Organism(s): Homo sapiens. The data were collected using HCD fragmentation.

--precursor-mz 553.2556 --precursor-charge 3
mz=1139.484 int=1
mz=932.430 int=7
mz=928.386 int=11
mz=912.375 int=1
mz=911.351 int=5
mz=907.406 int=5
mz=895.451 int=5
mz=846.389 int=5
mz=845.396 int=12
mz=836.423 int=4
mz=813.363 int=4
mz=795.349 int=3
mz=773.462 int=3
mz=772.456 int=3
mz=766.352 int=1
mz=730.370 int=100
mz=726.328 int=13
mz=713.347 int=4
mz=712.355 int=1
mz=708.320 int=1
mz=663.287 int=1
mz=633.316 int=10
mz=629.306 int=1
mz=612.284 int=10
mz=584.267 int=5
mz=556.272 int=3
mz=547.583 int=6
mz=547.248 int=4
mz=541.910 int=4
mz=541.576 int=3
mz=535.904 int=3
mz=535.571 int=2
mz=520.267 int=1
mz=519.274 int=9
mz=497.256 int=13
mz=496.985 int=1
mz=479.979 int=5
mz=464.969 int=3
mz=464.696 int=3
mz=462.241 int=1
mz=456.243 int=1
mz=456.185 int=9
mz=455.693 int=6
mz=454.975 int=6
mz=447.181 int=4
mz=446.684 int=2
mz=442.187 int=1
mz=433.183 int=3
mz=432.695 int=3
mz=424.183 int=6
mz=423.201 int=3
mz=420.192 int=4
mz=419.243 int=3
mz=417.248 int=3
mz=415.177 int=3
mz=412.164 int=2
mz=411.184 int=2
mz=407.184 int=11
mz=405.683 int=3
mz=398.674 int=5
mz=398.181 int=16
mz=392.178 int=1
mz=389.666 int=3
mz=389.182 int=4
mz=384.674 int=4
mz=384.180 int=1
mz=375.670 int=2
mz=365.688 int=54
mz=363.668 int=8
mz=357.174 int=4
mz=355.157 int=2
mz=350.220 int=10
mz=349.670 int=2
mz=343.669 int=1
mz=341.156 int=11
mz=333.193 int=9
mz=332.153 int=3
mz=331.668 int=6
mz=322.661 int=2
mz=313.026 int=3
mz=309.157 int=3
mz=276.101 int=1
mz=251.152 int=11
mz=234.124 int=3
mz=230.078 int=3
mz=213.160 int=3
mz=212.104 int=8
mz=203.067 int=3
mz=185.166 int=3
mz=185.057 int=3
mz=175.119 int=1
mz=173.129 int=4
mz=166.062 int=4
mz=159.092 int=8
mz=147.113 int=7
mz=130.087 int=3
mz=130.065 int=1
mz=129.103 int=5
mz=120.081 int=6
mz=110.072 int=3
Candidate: IHVM(ox)DNSDPNWWK (prob. 99%)
Elemental formula: C74H104N20O22S; Monoisotopic mass: 1656.7355 Da; Matched intensity: 70%; Bond coverage: 11 of 12; Taxon: Homo sapiens; Measured neutral mass: 1656.745 Da; Order taken from the database: I1-H2
Interpreted peaks: 730.370 y5 | 365.688 y5^2+ | 398.181 b7-18^2+ | 726.328 b6 | 497.256 b4 | 845.396 y6 | 928.386 b8 | 407.184 b7^2+ | 251.152 b2 | 612.284 b5 | 633.316 y4 | 350.220 b3 | 456.185 b8-17^2+ | 519.274 y3 | 333.193 y2 | 363.668 b6^2+ | 159.092 imm(W) | 212.104 internal PN | 932.430 y7 | 147.113 y1 | 455.693 b8-18^2+ | 547.583 prec-17^3+ | 584.267 internal PNWW | 398.674 b7-17^2+ | 911.351 b8-17 | 129.103 y1-18 | 813.363 b7 | 547.248 prec-18^3+ | 713.347 y5-17 | 357.174 y5-17^2+ | 130.087 y1-17 | 464.696 b8^2+ | 203.067 internal SD | 423.201 y6^2+ | 230.078 internal DN | 795.349 b7-18 | 185.057 internal SD-18 | 110.072 imm(H) | 355.157 b6-17^2+ | 663.287 b11^2+ | 708.320 b6-18 | 1139.484 b10